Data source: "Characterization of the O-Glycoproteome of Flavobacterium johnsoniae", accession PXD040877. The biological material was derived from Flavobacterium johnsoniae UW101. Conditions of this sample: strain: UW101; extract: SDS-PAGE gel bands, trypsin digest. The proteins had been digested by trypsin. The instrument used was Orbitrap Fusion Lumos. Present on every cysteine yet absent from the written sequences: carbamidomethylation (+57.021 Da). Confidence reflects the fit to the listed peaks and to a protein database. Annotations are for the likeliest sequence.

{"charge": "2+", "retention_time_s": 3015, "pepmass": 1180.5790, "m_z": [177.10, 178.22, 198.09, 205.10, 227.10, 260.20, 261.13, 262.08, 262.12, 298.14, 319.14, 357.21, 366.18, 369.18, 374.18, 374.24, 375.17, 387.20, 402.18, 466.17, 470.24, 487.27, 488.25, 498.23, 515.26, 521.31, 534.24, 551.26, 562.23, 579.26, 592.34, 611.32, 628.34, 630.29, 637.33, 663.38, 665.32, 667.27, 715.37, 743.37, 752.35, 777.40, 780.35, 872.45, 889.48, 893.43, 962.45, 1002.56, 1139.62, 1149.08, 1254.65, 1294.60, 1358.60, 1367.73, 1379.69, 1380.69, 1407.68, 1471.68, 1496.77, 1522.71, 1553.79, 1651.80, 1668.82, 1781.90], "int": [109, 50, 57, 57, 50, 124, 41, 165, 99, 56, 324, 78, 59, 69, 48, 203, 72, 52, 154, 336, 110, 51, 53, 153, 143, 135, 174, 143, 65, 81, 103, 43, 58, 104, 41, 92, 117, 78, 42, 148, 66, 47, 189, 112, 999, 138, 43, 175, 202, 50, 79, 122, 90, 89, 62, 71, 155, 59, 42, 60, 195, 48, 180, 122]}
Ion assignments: 260.20: y2 | 374.24: y3 | 521.31: y4 | 592.34: y5 | 663.38: y6 | 889.48: y8 | 1002.56: y9 | 1139.62: y10 | 1254.65: y11 | 1367.73: y12 | 1496.77: y13 | 1553.79: y14 | 777.40: y14^2 | 1668.82: y15 | 1781.90: y16 | 205.10: b2 | 319.14: b3 | 466.17: b4 | 579.26: b5 | 1358.60: b12 | 1471.68: b13 | 357.21: y3-NH3 | 872.45: y8-NH3 | 1651.80: y15-NH3 | 402.18: b4-CH4SO | 515.26: b5-CH4SO | 562.23: b5-NH3 | 628.34: b6-CH4SO | 743.37: b7-CH4SO | 1294.60: b12-CH4SO | 1407.68: b13-CH4SO | 177.10: a2 | 551.26: a5 | 227.10: int PE | 261.13: int M[Oxidation]I | 262.08: int NM[Oxidation] | 262.12: int FN | 298.14: int PEA | 366.18: int LDH | 369.18: int PEAA | 375.17: int NM[Oxidation]I | 488.25: int NM[Oxidation]II | 630.29: int PEAAFN
Proposed peptides:
* GFNM[Oxidation]IIDGELDHLPEAAFNLK (confidence 99%)
Calculated mass: 2359.1518 Da
Share of listed intensity explained: 77%
Bond coverage: 17 of 20
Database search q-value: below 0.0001
Protein: ATP synthase subunit beta (atpD, A5FLS1)